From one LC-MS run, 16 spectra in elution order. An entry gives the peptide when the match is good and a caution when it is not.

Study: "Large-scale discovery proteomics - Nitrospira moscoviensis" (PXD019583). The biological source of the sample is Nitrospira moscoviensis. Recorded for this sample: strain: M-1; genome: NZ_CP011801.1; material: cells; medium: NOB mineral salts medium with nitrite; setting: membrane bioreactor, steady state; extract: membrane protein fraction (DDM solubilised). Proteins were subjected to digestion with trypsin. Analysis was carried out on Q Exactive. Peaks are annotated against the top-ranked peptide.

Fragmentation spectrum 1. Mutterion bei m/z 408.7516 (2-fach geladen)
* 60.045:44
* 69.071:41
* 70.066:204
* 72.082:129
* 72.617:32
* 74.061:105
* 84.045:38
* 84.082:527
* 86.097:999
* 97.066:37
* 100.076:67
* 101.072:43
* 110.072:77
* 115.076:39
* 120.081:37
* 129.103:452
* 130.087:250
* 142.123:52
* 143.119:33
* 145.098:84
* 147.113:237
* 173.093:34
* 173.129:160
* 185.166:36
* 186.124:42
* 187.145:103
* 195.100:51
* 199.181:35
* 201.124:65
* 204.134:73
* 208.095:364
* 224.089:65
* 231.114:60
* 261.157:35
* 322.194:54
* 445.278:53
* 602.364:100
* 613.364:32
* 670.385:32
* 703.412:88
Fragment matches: no ion series assigned
Call: none found

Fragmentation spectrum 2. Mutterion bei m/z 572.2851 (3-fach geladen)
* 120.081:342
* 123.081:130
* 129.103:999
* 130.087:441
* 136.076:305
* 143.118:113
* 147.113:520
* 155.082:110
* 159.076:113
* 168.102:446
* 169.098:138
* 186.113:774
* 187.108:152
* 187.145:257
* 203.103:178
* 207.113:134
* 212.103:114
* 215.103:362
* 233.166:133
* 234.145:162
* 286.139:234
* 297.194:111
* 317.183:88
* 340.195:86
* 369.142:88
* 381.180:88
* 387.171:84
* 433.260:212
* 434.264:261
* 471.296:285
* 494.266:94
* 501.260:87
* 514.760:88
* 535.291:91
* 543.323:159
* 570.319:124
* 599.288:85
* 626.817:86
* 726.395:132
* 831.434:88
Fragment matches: {"147.113": "y1", "234.145": "y2", "381.180": "y3", "599.288": "y5", "215.103": "b2", "286.139": "b3", "129.103": "y1-H2O", "130.087": "y1-NH3", "317.183": "y3-CH4SO", "535.291": "y5-CH4SO", "187.108": "a2", "120.081": "F immonium"}
Call: VDALHREGTHAFM[Oxidation]SK - good

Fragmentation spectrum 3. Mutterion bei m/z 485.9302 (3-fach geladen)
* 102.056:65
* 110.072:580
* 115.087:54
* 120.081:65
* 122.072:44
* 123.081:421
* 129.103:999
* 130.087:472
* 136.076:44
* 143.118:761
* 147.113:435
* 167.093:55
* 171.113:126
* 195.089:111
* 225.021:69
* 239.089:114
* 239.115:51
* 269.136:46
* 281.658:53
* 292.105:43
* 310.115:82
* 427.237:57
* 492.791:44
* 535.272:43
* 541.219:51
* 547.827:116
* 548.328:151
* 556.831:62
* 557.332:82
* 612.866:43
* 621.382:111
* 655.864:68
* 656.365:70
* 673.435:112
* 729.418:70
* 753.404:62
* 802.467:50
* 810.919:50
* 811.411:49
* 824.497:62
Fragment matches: {"147.113": "y1", "673.435": "y6", "802.467": "y7", "541.219": "b5", "129.103": "y1-H2O", "130.087": "y1-NH3", "115.087": "a2", "102.056": "E immonium", "110.072": "H immonium"}
Call: AAHNM[Oxidation]IEGSRLLK - fair

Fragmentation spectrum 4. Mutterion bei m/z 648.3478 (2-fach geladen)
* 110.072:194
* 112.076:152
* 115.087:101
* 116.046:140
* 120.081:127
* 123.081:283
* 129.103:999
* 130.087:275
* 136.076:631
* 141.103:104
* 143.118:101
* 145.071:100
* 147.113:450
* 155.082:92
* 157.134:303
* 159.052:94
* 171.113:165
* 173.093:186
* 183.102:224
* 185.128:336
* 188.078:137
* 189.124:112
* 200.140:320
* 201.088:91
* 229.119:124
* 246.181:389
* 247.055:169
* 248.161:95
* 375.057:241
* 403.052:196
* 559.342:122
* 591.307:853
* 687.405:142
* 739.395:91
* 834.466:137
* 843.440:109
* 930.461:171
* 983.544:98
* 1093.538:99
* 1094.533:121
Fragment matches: no ion series assigned
Call: not identified

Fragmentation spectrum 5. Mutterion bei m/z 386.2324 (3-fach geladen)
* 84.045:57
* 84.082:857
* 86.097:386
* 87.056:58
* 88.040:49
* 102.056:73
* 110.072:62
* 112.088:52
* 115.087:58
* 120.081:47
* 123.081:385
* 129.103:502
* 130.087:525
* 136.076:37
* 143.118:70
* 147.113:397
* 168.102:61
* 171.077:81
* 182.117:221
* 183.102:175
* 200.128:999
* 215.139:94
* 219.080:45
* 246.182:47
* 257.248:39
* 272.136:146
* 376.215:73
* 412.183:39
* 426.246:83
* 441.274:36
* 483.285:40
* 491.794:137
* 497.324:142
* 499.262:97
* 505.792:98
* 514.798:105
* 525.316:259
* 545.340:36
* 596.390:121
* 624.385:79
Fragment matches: {"147.113": "y1", "545.340": "y4", "272.136": "b2", "499.262": "b4", "441.274": "b7++", "505.792": "b8++", "129.103": "y1-H2O", "130.087": "y1-NH3", "376.215": "b6-NH3++", "497.324": "internal-LNIR", "84.045": "E-H2O immonium", "84.082": "K-NH3 immonium", "86.097": "L/I immonium", "87.056": "N immonium", "88.040": "D immonium", "102.056": "E immonium", "112.088": "R-NH3 immonium"}
Call: RDLNIRLEK - good

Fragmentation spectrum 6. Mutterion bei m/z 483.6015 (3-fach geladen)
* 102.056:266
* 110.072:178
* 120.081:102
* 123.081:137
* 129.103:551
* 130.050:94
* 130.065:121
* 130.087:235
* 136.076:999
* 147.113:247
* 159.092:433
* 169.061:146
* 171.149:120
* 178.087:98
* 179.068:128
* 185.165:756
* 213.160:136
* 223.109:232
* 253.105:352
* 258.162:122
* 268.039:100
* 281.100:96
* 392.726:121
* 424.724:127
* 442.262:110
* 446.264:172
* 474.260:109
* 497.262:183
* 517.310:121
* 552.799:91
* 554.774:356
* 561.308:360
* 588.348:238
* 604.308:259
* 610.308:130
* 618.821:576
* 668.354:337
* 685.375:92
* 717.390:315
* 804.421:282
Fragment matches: {"147.113": "y1", "446.264": "y7++", "561.308": "y9++", "618.821": "y10++", "668.354": "y11++", "213.160": "b2", "129.103": "y1-H2O", "130.087": "y1-NH3", "552.799": "y9-NH3++", "610.308": "y10-NH3++", "185.165": "a2", "102.056": "E immonium", "120.081": "F immonium"}
Call: IVDTEGRVERFK - good

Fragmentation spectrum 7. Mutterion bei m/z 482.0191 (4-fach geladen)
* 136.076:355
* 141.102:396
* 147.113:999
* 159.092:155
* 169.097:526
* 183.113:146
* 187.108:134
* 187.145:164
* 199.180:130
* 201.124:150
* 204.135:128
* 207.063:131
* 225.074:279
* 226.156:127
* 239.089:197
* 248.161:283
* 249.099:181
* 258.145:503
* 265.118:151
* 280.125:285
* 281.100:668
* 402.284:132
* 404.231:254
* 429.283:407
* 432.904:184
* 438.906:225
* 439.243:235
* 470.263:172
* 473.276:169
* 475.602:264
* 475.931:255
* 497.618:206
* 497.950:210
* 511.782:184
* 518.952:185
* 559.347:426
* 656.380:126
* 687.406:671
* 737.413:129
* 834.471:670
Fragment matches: no ion series assigned
Call: unassigned

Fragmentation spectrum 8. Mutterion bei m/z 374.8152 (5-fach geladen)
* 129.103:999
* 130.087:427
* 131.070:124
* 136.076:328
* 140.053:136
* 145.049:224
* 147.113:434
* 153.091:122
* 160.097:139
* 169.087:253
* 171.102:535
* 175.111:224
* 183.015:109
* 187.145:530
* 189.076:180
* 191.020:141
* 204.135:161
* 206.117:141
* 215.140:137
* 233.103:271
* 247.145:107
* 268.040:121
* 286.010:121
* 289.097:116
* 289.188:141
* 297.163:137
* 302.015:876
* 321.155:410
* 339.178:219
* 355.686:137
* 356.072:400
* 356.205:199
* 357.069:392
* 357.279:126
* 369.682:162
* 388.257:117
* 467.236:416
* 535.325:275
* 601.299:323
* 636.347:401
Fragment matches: {"147.113": "y1", "339.178": "b3", "467.236": "b4", "129.103": "y1-H2O", "130.087": "y1-NH3"}
Call: [Gln->pyro-Glu]-QARQIVSHGHLTLNGKK - speculative

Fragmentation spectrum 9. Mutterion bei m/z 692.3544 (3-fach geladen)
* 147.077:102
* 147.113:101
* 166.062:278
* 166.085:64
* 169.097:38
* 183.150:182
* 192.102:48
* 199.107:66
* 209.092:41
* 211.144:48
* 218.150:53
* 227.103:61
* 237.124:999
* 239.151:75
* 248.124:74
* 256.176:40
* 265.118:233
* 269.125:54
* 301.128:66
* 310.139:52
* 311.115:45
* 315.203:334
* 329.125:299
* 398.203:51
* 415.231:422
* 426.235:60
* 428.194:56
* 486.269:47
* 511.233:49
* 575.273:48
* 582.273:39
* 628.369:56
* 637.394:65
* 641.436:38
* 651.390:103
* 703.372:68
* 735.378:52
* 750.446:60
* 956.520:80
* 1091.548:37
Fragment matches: no ion series assigned
Call: unidentified

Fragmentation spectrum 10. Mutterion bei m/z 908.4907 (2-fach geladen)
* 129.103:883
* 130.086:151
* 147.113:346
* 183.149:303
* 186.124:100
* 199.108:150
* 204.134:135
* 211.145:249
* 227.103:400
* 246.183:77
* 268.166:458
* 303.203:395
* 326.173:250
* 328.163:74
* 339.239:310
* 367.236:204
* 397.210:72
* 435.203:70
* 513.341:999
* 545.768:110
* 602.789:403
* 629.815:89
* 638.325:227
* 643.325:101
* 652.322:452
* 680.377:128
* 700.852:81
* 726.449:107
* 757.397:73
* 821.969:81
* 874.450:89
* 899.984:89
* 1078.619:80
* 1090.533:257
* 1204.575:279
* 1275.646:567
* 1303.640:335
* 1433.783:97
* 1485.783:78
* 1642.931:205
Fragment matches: no ion series assigned
Call: not identified

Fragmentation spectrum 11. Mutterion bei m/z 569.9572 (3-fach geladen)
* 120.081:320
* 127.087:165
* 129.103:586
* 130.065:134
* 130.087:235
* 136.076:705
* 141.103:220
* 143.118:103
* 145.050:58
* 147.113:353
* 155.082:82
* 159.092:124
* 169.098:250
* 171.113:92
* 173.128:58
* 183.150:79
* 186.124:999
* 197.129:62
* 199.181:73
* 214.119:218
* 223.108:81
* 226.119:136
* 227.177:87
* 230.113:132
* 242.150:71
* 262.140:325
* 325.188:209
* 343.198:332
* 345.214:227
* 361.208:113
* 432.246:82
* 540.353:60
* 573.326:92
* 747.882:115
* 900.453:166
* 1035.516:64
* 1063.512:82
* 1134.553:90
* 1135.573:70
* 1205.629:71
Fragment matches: {"147.113": "y1", "262.140": "y2", "361.208": "y3", "432.246": "y4", "747.882": "y13++", "214.119": "b2", "129.103": "y1-H2O", "130.087": "y1-NH3", "343.198": "y3-H2O", "186.124": "a2", "143.118": "internal-VA-CO", "171.113": "internal-VA", "136.076": "Y immonium", "159.092": "W immonium"}
Call: NVAVMRAAWNYAVDK - good

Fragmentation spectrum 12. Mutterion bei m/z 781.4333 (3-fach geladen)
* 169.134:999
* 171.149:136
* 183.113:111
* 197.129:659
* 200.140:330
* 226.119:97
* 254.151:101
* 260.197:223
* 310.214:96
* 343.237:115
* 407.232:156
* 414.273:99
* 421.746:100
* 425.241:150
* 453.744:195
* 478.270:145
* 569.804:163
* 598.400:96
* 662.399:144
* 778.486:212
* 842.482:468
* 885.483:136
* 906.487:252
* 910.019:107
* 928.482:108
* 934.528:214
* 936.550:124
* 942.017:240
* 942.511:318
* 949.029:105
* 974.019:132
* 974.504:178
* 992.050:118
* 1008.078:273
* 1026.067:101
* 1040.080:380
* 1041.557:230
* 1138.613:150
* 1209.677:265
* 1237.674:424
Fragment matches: {"260.197": "y2", "407.232": "y3", "478.270": "y4", "906.487": "y8", "453.744": "y8++", "974.019": "y17++", "200.140": "b2", "1209.677": "b11", "343.237": "y3-CH4SO", "414.273": "y4-CH4SO", "842.482": "y8-CH4SO", "421.746": "y8-CH4SO++", "942.017": "y17-CH4SO++", "183.113": "b2-NH3", "310.214": "internal-PVI", "425.241": "internal-PVID", "942.511": "y17-CH4SO++ isotope"}
Call: AKPVIDMIRGQQVPM[Oxidation]ALAM[Oxidation]LK - good

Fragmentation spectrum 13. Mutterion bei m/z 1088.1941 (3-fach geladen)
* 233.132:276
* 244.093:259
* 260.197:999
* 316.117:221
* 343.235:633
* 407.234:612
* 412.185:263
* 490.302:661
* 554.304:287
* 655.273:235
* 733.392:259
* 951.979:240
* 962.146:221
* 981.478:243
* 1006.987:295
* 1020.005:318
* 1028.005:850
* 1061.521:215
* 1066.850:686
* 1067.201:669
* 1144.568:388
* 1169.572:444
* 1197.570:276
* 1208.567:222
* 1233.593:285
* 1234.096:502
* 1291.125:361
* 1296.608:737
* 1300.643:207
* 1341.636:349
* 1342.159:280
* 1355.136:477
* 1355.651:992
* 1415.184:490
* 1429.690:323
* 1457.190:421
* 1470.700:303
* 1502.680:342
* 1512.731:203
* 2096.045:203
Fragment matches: {"260.197": "y2", "407.234": "y3", "554.304": "y4", "1208.567": "y10", "2096.045": "y18", "316.117": "b3", "981.478": "b11", "1296.608": "b13", "1028.005": "b20++", "1233.593": "b24++", "1355.136": "b26++", "343.235": "y3-CH4SO", "490.302": "y4-CH4SO", "733.392": "y6-CH4SO", "1144.568": "y10-CH4SO", "412.185": "internal-PGQE", "655.273": "internal-PGQENE", "1234.096": "b24++ isotope"}
Call: AEDGGIGARGPWEPVRTGFTPGQENEFM[Oxidation]IK - good

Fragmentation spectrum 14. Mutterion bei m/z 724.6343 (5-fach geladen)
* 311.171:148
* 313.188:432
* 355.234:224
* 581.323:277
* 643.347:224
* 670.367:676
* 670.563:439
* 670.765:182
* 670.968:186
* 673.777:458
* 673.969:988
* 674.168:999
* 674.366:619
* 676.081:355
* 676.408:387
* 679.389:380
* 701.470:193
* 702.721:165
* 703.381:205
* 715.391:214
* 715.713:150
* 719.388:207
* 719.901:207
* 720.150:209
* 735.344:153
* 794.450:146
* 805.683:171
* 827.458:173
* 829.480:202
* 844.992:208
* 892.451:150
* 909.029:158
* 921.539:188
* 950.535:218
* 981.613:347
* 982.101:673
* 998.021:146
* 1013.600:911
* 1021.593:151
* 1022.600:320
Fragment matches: no ion series assigned
Call: none found

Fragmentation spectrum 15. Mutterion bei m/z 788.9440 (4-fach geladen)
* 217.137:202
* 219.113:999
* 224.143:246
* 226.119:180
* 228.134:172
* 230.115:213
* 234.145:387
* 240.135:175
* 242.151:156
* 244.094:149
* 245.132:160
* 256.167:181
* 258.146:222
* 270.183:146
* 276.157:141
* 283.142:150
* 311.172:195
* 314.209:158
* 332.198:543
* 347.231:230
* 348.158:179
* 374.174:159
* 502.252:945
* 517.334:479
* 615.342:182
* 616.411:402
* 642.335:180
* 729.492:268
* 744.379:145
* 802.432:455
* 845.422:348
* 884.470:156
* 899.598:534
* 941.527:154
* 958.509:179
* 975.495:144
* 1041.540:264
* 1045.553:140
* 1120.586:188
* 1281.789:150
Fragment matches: {"234.145": "y2", "347.231": "y3", "517.334": "y5", "616.411": "y6", "729.492": "y7", "899.598": "y9", "1281.789": "y12", "219.113": "b2", "332.198": "b3", "1045.553": "b11", "642.335": "b7-H2O", "226.119": "internal-AGP", "230.115": "internal-GAT", "244.094": "internal-DAG", "256.167": "internal-ALA", "270.183": "internal-VGL", "314.209": "internal-LLS"}
Call: FALAEGATRGAQQAAGKDAGPWVGLLVGLLSK - good

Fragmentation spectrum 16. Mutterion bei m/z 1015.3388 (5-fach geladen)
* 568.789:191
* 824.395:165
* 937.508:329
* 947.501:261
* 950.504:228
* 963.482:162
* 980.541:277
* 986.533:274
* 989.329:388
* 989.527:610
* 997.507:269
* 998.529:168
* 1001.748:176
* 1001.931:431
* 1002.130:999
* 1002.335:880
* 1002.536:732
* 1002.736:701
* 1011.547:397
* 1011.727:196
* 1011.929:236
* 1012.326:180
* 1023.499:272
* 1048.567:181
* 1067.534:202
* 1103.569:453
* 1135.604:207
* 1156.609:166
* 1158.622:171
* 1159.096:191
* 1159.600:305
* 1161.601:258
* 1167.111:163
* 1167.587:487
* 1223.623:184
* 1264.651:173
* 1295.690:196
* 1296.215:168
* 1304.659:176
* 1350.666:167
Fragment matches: no ion series assigned
Call: unassigned